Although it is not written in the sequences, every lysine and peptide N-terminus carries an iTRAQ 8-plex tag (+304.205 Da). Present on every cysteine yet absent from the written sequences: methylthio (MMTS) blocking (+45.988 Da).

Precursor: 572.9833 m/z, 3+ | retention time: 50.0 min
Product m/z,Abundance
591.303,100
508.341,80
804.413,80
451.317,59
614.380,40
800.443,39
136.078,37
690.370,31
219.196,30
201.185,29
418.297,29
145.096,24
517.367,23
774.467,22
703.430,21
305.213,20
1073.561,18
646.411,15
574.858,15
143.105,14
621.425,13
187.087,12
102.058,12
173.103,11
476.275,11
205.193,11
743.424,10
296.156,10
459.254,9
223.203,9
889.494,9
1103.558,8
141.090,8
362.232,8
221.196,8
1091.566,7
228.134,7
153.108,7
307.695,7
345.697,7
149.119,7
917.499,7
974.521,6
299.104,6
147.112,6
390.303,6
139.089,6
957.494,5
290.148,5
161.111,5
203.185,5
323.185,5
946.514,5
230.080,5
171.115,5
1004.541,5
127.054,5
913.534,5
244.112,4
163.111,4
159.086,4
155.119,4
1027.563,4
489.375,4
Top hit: no confident match
Neutral mass: 1715.928 Da

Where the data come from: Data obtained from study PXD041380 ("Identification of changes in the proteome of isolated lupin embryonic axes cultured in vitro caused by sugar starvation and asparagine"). Organisms in this study: Lupinus albus and Lupinus mutabilis. The sample: material: embryonic axes; time: 96 h in vitro culture; medium: Heller medium. Proteolysis was carried out with trypsin. The spectra were recorded on Q Exactive.